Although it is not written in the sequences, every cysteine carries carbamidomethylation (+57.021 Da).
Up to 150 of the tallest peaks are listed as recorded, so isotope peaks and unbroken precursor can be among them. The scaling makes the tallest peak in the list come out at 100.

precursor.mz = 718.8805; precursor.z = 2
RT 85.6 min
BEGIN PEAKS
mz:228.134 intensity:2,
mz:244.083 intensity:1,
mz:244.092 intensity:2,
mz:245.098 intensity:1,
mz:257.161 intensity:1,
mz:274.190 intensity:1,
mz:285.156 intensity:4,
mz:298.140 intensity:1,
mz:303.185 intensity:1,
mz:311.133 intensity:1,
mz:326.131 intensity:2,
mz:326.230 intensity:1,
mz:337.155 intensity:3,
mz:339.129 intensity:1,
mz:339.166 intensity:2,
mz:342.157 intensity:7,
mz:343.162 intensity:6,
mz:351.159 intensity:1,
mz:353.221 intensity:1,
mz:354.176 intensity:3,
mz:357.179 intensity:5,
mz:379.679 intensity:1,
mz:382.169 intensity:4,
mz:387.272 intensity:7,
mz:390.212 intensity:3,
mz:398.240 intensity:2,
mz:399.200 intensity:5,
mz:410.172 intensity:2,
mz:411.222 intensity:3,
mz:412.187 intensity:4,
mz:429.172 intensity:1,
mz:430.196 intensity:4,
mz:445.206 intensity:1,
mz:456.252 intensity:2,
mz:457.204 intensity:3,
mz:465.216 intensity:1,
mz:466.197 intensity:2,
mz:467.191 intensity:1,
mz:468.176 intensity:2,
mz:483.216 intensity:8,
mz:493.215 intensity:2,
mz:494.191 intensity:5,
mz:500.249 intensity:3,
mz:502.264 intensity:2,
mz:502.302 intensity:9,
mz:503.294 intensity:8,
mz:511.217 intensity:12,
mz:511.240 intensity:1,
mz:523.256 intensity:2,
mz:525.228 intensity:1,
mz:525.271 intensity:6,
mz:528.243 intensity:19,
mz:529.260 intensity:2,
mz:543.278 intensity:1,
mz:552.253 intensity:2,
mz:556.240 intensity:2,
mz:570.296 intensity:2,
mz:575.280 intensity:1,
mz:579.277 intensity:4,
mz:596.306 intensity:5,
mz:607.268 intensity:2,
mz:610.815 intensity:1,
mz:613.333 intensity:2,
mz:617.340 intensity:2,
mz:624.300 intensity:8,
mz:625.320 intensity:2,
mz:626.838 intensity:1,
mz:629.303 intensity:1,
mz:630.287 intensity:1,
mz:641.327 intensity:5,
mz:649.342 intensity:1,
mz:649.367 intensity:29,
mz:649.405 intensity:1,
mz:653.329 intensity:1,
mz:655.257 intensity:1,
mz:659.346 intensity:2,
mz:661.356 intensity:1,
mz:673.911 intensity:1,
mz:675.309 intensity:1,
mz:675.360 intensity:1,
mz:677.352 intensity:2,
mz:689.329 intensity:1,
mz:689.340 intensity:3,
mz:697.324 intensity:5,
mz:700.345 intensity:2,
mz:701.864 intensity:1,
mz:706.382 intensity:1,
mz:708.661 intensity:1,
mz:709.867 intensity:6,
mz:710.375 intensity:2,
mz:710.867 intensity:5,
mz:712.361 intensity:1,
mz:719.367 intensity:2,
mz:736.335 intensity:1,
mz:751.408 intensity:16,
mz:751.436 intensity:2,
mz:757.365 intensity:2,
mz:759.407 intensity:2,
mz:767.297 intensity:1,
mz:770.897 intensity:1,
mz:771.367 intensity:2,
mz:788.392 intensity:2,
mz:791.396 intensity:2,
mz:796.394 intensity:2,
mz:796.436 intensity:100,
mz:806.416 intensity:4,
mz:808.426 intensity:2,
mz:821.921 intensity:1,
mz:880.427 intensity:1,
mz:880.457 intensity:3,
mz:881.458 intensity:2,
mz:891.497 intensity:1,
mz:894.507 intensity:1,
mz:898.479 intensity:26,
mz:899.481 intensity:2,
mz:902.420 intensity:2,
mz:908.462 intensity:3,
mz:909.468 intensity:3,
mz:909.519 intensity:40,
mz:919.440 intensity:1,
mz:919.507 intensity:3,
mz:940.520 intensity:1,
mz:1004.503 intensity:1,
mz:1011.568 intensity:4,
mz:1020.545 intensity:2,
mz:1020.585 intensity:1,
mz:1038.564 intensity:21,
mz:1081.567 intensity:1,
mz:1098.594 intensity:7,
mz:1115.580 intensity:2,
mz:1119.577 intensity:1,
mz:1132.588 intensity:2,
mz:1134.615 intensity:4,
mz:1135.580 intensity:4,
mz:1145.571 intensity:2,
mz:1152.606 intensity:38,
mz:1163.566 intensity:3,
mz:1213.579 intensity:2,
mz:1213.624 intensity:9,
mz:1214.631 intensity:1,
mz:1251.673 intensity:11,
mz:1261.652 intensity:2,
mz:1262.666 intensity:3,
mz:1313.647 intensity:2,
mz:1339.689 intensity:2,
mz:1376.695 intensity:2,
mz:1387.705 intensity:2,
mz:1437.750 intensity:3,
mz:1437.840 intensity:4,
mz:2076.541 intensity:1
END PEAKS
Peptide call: ANVNEIFFDLVR, probability 99%
Chemical formula: C66H101N17O19
Calculated mass: 1435.7460 Da
Share of listed intensity explained: 55%
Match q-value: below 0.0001
Neutral mass: 1435.746 Da
Residues whose order the peaks leave open: A1-N2, V11-R12
Fragment ions: 244.092 [int(NE)]; 257.161 [a3]; 274.190 [y2]; 285.156 [b3]; 339.166 [int(NEI-H2O)]; 343.162 [int(VNE)]; 357.179 [int(NEI)]; 382.169 [b4-NH3]; 387.272 [y3]; 390.212 [y6-NH3^2]; 399.200 [b4]; 410.172 [int(FFD)]; 457.204 [int(NVNE)]; 500.249 [a5]; 502.302 [y4]; 511.217 [b5-NH3]; 523.256 [int(IFFD)]; 528.243 [b5]; 613.333 [a6]; 617.340 [y10-H2O^2]; 624.300 [b6-NH3]; 641.327 [b6]; 649.367 [y5]; 771.367 [b7-NH3]; 788.392 [b7]; 796.436 [y6]; 909.519 [y7]; 1020.545 [y8-H2O]; 1038.564 [y8]; 1135.580 [y9-NH3]; 1145.571 [b10-H2O]; 1152.606 [y9]; 1163.566 [b10]; 1251.673 [y10]

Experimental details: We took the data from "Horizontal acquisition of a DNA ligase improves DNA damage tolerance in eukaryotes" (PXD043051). The specimen is from Adineta vaga. The sample: material: whole animal soluble protein extract. Enzyme: trypsin. Source instrument: timsTOF Pro.